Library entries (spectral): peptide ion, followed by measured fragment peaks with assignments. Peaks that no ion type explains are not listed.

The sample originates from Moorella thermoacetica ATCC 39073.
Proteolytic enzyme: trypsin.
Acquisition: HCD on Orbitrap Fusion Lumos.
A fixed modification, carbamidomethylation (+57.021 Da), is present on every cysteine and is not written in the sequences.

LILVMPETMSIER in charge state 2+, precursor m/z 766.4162
175.119	6	y1
185.165	6	internal LV-CO
199.108	1	internal PE-CO
199.181	26	a2
203.121	1	internal VM-CO
213.160	8	internal LV
227.104	2	internal PE
227.176	38	b2
231.116	1	internal VM
304.163	1	y2
326.244	5	internal ILV
328.151	1	internal PET
340.260	30	b3
344.201	5	internal LVM
411.333	5	a4
439.327	7	b4
457.286	3	internal ILVM
472.730	1	y8-H2O^2+
481.734	9	y8^2+
504.280	2	y4
635.320	2	y5
736.366	10	y6
865.408	4	y7
944.453	2	y8-H2O
945.435	2	y8-NH3
962.462	100	y8
1010.550	2	b9-H2O
1075.484	2	y9-H2O
1076.474	1	y9-NH3
1093.502	49	y9
1192.571	26	y10
1288.637	2	y11-NH3
1305.656	20	y11
Probability: 99%

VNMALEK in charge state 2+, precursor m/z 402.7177
129.102	63	y1-H2O
130.087	61	y1-NH3
147.113	100	y1
214.119	12	b2
258.145	13	y2-H2O
276.155	15	y2
317.127	15	internal NMA
389.241	15	y3
460.277	16	y4
591.316	19	y5
688.332	15	y6-NH3
705.361	26	y6
Probability: 99%